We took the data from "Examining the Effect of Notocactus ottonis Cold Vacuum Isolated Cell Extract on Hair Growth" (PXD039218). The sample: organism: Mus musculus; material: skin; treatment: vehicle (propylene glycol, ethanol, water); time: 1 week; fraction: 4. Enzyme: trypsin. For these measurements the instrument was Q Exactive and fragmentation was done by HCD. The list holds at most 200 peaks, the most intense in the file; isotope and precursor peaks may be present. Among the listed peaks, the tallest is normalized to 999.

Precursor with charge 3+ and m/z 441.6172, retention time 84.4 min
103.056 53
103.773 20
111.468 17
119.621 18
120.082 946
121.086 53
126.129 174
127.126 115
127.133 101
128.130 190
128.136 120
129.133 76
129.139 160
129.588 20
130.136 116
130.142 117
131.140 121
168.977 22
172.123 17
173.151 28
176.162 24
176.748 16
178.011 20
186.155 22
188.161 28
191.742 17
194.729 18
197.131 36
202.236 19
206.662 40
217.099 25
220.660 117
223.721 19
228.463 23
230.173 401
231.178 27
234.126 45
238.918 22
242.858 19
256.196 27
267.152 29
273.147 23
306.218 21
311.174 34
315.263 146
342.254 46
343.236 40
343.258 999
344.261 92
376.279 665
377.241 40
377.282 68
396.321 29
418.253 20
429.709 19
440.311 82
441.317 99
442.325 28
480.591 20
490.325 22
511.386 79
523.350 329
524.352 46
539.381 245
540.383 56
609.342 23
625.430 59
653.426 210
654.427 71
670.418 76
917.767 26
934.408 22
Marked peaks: b1 343.26 | imm. F 120.08 | y1 376.28 | cleaved tag 230.17 | y2 523.35 | b3 539.38 | b4 653.43 | reporter 128.13 | reporter 126.13 | reporter 129.14 | a1 315.26 | reporter 131.14 | reporter 128.14 | reporter 130.14 | reporter 130.14 | reporter 127.13 | reporter 127.13 | b1 iso1 344.26 | a3 511.39 | reporter 129.13 | y3 670.42 | b4 iso1 654.43 | y1 iso1 377.28 | a4 625.43 | b3 iso1 540.38 | imm. F iso1 121.09 | y2 iso1 524.35 | int. PV 197.13 | int. PVN 311.17 | cleaved tag iso1 231.18
Sequence: [TMT6plex]-LPVNFFK[TMT6plex] - 99%
Molecular formula: C60[13C]8H105N11[15N]2O13
Calculated mass: 1321.8164 Da
Precursor error: +10.1 ppm
Bonds covered: 5 of 6
Source protein: C->U-editing enzyme APOBEC-2 (Apobec2, Q9WV35)
Protein positions: 47-53
Neutral mass: 1321.830 Da
Order not fixed by the main ion series: P2-V3